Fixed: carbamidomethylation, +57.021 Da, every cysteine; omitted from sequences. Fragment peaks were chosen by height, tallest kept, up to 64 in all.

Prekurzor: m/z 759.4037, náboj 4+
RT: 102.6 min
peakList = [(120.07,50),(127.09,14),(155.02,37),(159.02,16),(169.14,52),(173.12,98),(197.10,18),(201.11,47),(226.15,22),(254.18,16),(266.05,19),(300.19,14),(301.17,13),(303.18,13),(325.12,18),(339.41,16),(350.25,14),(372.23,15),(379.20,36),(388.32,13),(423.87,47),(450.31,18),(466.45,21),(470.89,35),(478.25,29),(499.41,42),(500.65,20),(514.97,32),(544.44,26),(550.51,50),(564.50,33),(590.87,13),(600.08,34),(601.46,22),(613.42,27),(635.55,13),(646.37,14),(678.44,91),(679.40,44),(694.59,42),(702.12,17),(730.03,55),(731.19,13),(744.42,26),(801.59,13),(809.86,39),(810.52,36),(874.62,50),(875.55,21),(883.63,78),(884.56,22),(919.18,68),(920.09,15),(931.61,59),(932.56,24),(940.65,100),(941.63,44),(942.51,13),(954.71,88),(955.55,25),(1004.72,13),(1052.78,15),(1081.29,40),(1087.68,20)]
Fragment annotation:
303.18 y2
499.41 y4
613.42 y5
744.42 y6
940.65 y8
470.89 y8^2
1087.68 y9
544.44 y9^2
601.46 y10^2
694.59 y11^2
730.03 y12^2
809.86 y13^2
883.63 y14^2
919.18 y15^2
954.71 y16^2
1052.78 y18^2
702.12 y18^3
1081.29 y19^2
201.11 b2
300.19 b3
550.51 b5
678.44 b6
388.32 b7^2
874.62 b8
931.61 b9
466.45 b9^2
514.97 b10^2
564.50 b11^2
600.08 b12^2
635.55 b13^2
173.12 a2
120.07 immonium F
159.02 immonium W
679.40 b6 13C
875.55 b8 13C
932.56 b9 13C
941.63 y8 13C
Suggested sequence: SLVLHQPVGPVAAFCAWNFPVMNPVRK (prob. 0.99)
Molecular formula: C141H216N38O33S2 | Monoisotopic mass: 3033.5833 Da | Precursor mass error: +0.8 ppm | Bond coverage: 21 of 26 | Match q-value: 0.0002

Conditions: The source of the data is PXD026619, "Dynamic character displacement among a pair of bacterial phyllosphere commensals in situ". Species in the dataset: Rhizobium sp. Leaf68 and Sphingomonas sp. Leaf257. The proteins underwent trypsin digestion. Fragmentation was carried out by HCD, with Orbitrap Fusion as the instrument. Fragments were measured at unit resolution, so match them within 0.5 m/z.